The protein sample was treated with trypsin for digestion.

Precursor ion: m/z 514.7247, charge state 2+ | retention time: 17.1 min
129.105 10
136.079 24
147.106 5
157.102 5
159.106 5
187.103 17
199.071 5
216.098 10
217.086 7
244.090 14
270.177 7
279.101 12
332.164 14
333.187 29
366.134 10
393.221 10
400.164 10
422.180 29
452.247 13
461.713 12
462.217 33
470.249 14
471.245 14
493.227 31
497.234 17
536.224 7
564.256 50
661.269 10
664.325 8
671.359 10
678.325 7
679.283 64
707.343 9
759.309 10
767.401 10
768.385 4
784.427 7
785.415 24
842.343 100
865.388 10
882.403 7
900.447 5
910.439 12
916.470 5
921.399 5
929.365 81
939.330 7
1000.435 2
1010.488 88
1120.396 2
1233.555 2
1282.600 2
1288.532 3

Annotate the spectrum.
422.180: y3 +SC[Carbamidomethyl]R, 564.256: y5 +AA, 679.283: y6 +D, 842.343: y7 +Y, 929.365: y8 +S, 661.269: y6-H2O, 332.164: b3-H2O, 136.079: immonium Y

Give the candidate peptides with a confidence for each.
VSYDAASC[Carbamidomethyl]R, almost certain

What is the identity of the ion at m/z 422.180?
The ion y3 gives the peak at m/z 422.180; it corresponds to the last 3 residues (SCR), charge 1+.

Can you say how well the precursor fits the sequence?
Theoretical m/z 514.7269; mass error -4.3 ppm.